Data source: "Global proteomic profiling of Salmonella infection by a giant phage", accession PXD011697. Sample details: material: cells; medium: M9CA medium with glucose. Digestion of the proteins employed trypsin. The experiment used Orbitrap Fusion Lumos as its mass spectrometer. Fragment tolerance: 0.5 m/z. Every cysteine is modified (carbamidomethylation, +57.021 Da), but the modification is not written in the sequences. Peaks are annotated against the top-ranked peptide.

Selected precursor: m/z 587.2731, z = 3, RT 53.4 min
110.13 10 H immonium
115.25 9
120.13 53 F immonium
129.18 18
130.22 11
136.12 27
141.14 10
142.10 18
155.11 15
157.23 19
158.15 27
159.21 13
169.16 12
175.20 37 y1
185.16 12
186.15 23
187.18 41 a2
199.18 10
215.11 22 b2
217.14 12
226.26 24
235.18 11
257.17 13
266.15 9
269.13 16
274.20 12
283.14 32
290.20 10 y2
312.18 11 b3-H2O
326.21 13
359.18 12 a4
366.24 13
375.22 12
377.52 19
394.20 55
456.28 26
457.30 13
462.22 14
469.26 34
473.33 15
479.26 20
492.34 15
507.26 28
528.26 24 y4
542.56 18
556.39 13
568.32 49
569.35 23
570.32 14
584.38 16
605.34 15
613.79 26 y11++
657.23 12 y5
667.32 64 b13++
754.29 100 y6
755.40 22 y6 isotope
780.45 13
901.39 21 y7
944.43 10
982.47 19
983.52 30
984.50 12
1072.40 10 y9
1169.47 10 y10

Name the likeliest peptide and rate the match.
LTDGFGPGNFPETHDR (confidence 99%)

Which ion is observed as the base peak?
You are looking at y6 at m/z 754.29, which corresponds to the last 6 residues (PETHDR), charge 1+.

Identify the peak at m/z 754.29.
The ion y6 gives the peak at m/z 754.29; it corresponds to the last 6 residues (PETHDR), charge 1+.

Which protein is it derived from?
DNA-directed RNA polymerase (SPN3US_0034, G5DEC7), residues 668 to 683.

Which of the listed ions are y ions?
y1, y2, y4, y5, y6, y7, y9, y10 and y11.